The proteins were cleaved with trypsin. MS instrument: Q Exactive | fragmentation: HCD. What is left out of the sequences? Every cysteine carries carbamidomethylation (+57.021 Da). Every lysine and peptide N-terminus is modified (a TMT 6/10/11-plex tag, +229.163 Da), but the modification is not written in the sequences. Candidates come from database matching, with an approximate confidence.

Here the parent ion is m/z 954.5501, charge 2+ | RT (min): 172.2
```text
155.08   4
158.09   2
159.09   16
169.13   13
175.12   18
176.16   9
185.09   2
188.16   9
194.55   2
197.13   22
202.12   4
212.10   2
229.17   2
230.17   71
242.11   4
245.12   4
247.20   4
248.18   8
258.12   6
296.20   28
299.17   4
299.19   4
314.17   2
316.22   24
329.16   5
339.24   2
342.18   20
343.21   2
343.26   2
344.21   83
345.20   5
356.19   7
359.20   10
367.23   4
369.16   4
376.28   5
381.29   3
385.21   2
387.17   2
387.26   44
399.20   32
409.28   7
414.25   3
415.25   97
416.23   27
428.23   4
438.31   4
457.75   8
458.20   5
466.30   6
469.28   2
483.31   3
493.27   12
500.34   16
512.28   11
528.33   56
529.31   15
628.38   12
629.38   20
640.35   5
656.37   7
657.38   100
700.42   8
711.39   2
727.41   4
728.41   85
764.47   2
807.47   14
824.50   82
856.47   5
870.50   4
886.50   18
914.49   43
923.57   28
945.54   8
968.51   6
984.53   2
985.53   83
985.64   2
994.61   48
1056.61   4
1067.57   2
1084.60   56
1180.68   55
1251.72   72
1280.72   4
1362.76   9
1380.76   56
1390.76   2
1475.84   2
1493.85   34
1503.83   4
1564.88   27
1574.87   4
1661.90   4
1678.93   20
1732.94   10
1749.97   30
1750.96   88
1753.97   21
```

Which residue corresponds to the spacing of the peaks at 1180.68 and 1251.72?
Observed 71.04, residue mass 71.04, matched to alanine (A).

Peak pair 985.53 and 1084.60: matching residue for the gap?
With a residue mass of 99.07, valine (V) matches the gap of 99.07.

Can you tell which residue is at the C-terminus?
It is arginine (R).

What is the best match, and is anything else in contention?
NALEAWAVPVVLGPSR
Probability: 0.99

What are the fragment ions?
155.08  internal GP
158.09  y1-NH3
159.09  immonium W
169.13  internal VP-CO
175.12  y1
185.09  internal PS
197.13  internal VP
230.17  whole tag
242.11  internal GPS
245.12  y2-NH3
258.12  internal AW
296.20  internal VPV
314.17  internal ALE
316.22  a1
329.16  internal AWA
342.18  y3-NH3
344.21  b1
359.20  y3
367.23  internal AVPV
369.16  internal EAW-H2O
385.21  internal ALEA
387.17  internal EAW
387.26  a2
399.20  y4-NH3
409.28  internal PVVL
415.25  b2
416.23  y4
428.23  internal AWAV
458.20  internal EAWA
466.30  internal PVVLG
500.34  a3
512.28  y5-NH3
528.33  b3
529.31  y5
628.38  y6
629.38  a4
640.35  b4-NH3
657.38  b4
700.42  a5
711.39  b5-NH3
728.41  b5
807.47  y8-NH3
824.50  y8
886.50  a6
914.49  b6
923.57  y9
945.54  precursor-H2O^2+
968.51  b7-NH3
985.53  b7
994.61  y10
1056.61  a8
1067.57  b8-NH3
1084.60  b8
1180.68  y11
1251.72  y12
1280.72  b10
1362.76  b11-NH3
1380.76  y13
1475.84  b12-NH3
1493.85  y14
1564.88  y15

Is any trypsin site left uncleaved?
None were missed.

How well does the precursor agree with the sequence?
m/z (calc) = 954.5489; error = +1.3 ppm.

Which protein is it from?
3-galactosyl-N-acetylglucosaminide 4-alpha-L-fucosyltransferase FUT3 (FUT3, P21217), residues 263 to 278 (other genes whose proteins hold it: 2).